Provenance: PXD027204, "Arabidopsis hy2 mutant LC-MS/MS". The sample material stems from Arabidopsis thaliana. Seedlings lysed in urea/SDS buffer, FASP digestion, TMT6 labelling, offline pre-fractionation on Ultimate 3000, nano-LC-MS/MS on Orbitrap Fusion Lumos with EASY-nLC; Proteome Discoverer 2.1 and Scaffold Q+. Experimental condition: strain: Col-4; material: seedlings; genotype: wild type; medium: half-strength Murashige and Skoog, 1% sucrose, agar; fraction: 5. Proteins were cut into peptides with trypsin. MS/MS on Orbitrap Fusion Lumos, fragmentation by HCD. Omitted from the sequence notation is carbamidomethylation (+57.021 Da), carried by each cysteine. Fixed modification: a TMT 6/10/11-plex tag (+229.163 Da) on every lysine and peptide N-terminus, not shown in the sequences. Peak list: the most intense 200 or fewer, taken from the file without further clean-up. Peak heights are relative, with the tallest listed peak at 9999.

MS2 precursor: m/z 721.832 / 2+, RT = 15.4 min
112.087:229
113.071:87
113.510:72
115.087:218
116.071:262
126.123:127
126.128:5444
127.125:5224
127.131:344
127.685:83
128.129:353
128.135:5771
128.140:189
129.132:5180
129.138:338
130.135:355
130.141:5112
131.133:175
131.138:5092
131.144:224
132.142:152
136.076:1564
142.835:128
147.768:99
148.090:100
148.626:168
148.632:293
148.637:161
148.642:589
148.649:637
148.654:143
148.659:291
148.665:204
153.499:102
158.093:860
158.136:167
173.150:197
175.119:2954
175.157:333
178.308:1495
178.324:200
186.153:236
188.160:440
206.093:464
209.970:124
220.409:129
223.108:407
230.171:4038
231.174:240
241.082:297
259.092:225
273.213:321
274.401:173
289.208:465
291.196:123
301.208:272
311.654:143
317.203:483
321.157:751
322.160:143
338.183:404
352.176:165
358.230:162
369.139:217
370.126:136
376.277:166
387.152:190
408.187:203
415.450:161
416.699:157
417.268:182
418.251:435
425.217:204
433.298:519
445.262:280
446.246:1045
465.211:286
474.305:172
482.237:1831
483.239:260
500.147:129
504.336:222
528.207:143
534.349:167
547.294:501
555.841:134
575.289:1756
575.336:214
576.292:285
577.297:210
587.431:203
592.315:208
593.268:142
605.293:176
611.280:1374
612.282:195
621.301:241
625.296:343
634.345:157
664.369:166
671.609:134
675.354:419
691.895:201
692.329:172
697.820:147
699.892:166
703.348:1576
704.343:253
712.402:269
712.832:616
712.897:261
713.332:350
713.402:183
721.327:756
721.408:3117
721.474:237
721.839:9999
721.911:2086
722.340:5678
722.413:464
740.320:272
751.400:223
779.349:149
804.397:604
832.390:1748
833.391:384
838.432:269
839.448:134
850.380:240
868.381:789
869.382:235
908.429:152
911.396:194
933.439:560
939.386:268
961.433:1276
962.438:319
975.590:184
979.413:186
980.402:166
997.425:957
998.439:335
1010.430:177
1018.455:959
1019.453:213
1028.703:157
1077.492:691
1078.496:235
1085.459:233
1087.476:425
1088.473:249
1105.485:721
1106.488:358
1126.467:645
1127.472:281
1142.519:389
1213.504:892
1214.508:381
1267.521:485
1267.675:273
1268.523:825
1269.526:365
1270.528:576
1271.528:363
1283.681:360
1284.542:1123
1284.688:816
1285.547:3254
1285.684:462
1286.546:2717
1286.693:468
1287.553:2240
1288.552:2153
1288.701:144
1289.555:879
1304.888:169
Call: SEEQEEGSYR - confident
Modified residues: only the fixed ones
Elemental formula: C56[13C]4H92N15[15N]O25
Calculated mass: 1441.6524 Da
Matched intensity: 66%
Bonds covered: 9 of 9
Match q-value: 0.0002
Measured neutral mass: 1441.649 Da
Residues the ladder does not order: none
Ions assigned:
mz,ion
175.12,y1
338.18,y2
425.22,y3
482.24,y4
611.28,y5
740.32,y6
868.38,y7
997.43,y8
1126.47,y9
317.20,b1
446.25,b2
575.29,b3
703.35,b4
832.39,b5
961.43,b6
1018.46,b7
1105.49,b8
158.09,y1-NH3
321.16,y2-NH3
408.19,y3-NH3
465.21,y4-NH3
593.27,y5-H2O
979.41,y8-H2O
980.40,y8-NH3
1087.48,b8-H2O
289.21,a1
418.25,a2
547.29,a3
675.35,a4
804.40,a5
933.44,a6
1077.49,a8
712.83,precursor-H2O++
721.84,precursor++
241.08,int EE-H2O
259.09,int EE
369.14,int EEQ-H2O
387.15,int EEQ
112.09,Imm-R-NH3
136.08,Imm-Y
230.17,whole tag
126.12,tag reporter
126.13,tag reporter
127.13,tag reporter
127.13,tag reporter
128.13,tag reporter
128.14,tag reporter
128.14,tag reporter
129.13,tag reporter
129.14,tag reporter
130.14,tag reporter
130.14,tag reporter
131.13,tag reporter
131.14,tag reporter
131.14,tag reporter
132.14,tag reporter M+1
231.17,whole tag M+1
322.16,y2-NH3 M+1
483.24,y4 M+1
576.29,b3 M+1
577.30,b3 M+2
612.28,y5 M+1
713.33,precursor-H2O++ M+1
722.34,precursor++ M+1
833.39,b5 M+1
869.38,y7 M+1
962.44,b6 M+1
1019.45,b7 M+1
1078.50,a8 M+1
1088.47,b8-H2O M+1
1106.49,b8 M+1
1127.47,y9 M+1
Likely co-fragmented peptide: AGSCSSCAGK, 2+, precursor 721.86. Ions: b2 358.23, y1 376.28, y2 433.30, b3 445.26, y3 504.34, b4 605.29, y4 664.37, b5 692.33, y5 751.40, y6 838.43, b7 939.39, b8 1010.43, y9 1142.52